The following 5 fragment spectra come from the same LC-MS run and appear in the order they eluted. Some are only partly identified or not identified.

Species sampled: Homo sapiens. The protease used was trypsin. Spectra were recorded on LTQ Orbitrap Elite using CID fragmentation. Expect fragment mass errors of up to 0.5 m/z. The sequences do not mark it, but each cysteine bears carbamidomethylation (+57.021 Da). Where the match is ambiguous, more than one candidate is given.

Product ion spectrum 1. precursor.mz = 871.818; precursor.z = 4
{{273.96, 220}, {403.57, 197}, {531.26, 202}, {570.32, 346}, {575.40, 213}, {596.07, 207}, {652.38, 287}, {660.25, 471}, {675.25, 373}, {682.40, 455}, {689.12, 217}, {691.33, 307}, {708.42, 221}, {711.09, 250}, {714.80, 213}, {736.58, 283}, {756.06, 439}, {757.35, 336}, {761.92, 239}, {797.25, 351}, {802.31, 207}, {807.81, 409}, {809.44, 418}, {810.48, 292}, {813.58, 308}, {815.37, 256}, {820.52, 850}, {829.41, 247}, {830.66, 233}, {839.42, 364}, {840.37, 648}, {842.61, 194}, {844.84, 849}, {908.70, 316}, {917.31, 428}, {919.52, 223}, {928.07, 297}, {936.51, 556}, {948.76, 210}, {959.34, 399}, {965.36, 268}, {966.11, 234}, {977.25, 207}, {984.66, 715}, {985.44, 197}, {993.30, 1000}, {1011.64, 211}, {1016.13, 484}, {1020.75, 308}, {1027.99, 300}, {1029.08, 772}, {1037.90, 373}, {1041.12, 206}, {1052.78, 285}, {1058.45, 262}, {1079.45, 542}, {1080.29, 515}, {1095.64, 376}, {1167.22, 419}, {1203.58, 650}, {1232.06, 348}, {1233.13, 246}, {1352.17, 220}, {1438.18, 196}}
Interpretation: CDQHTDCYSCTANTNDCHWCN(deam)DHCVPR
Match probability: 0.85
PTMs: deamidation on N21 | Share of listed intensity explained: 25% | Taxon: Homo sapiens
Peak identities: y4 531.26; y10 2+ 691.33; b11 2+ 714.80; b6 757.35; y19 3+ 802.31; b7 917.31; y14 2+ 936.51; y15 2+ 993.30; y24 3+ 1027.99; y16 2+ 1029.08; b17 2+ 1052.78; y8 1058.45; y17 2+ 1079.45; b9 1167.22

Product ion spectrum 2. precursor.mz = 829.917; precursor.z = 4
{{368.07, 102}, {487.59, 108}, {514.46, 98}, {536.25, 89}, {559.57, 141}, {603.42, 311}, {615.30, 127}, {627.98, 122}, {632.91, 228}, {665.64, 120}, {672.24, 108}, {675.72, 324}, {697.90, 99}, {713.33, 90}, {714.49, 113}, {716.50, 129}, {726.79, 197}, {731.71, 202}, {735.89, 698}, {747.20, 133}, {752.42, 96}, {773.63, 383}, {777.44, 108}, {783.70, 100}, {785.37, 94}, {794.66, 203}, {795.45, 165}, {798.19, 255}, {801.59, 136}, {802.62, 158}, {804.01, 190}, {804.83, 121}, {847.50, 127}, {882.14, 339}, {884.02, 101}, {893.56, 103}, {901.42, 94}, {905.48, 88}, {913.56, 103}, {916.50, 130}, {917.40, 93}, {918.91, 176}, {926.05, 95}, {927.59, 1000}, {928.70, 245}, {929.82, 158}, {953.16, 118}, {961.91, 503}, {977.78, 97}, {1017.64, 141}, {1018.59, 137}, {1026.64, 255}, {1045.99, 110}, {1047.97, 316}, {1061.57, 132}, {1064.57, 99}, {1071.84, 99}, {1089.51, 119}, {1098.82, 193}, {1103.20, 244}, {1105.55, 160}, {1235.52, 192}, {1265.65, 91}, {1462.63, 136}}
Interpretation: KGHVLFRPTVSQQQSCPTCSTSLLN(deam)GHFK picked at isotope +1
Match probability: 0.70
Peak identities: y5 603.42; y11 2+ 632.91; b12 2+ 675.72; y6 716.50; b14 2+ 804.01; b15 2+ 847.50; y8 916.50; y8 isotope 917.40; b16 2+ 927.59; y9 or b18-H2O 2+ 1017.64; b18 2+ 1026.64; y18 2+ 1047.97; y13 1462.63

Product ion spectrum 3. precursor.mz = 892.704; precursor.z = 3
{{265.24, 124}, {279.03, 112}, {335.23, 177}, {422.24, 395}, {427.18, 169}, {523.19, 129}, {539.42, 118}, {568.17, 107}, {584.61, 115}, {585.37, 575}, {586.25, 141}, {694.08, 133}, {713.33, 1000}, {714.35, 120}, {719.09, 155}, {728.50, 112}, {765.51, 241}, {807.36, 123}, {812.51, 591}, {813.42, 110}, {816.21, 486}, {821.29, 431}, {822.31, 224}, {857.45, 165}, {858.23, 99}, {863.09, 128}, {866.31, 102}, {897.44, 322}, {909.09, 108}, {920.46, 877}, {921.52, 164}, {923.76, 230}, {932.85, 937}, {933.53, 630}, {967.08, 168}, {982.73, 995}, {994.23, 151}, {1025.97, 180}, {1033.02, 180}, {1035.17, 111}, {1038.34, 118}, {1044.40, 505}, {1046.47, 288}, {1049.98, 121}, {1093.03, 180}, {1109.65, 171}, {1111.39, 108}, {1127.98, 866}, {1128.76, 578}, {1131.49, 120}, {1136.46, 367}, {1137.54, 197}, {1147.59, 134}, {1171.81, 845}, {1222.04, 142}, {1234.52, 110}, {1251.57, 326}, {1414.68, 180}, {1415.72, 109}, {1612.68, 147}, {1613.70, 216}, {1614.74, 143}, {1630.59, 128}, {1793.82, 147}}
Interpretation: unidentified

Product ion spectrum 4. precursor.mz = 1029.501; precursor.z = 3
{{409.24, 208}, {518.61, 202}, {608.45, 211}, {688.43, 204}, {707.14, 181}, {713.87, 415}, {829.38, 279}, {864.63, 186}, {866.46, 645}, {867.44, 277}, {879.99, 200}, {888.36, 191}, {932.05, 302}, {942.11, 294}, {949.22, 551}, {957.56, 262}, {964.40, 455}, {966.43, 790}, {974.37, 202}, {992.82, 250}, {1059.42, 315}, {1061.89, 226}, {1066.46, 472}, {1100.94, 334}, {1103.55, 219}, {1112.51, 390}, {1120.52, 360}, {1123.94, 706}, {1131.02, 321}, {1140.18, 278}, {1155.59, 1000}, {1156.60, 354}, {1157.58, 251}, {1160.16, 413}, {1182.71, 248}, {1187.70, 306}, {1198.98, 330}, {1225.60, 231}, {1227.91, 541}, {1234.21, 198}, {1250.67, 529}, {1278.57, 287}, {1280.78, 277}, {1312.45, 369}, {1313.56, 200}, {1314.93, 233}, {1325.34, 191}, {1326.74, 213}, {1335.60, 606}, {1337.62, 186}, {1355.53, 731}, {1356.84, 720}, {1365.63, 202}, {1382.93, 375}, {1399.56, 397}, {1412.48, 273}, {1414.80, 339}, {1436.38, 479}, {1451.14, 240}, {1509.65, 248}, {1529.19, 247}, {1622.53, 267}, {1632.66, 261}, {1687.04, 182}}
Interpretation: FIN(deam)DYGTHYITSGSM(ox)GGIYEYILVIDK
Match probability: 0.80
Peak identities: y23 3+ 866.46; b8 949.22; b18-H2O 2+ 957.56; b18 2+ 966.43; b20-H2O 2+ 1103.55; b9 or b20 2+ 1112.51; y9 1155.59; y9 isotope 1156.60; b10 1225.60; b22 2+ 1250.67; b11 1326.74; b24 2+ 1356.84; y12-NH3 1365.63; y12 1382.93

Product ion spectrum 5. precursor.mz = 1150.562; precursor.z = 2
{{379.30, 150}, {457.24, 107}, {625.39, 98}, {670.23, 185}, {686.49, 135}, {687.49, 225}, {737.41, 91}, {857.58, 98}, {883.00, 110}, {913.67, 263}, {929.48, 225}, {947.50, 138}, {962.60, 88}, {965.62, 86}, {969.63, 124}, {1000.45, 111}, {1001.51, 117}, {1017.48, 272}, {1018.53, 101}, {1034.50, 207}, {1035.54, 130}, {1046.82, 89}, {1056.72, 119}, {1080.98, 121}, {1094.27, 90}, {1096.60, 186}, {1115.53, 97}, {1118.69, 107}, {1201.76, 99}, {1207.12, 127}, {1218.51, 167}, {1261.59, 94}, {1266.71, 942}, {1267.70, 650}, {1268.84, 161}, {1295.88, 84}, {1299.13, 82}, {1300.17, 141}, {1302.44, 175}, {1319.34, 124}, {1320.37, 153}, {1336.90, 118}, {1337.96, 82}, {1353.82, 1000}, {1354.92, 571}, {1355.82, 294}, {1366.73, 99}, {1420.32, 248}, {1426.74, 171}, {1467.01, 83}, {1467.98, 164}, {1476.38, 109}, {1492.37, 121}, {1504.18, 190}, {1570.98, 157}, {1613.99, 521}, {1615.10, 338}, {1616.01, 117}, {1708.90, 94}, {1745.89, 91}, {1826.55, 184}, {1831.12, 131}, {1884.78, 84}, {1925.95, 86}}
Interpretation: N(deam)N(deam)NDNIFLSPLSISTAFAMTK
Match probability: 0.40
Lower-ranked matches: NN(deam)N(deam)DNIFLSPLSISTAFAMTK (confidence 0.20); N(deam)NN(deam)DNIFLSPLSISTAFAMTK (confidence 0.15); NN(deam)NDN(deam)IFLSPLSISTAFAMTK (confidence 0.10)
The fragments leave the site open.
Peak identities for the first candidate: y3 379.30; b6-NH3 670.23; b6 687.49; b8-H2O 929.48; b8 947.50; y9 969.63; b9-NH3 1017.48; b9-NH3 isotope 1018.53; b9 1034.50; b9 isotope 1035.54; y10 1056.72; y12 1266.71; y12 isotope 1267.70; y13 1353.82; y13 isotope 1354.92; b13-H2O 1426.74; y14 1467.01; y15 1613.99; y15 isotope 1615.10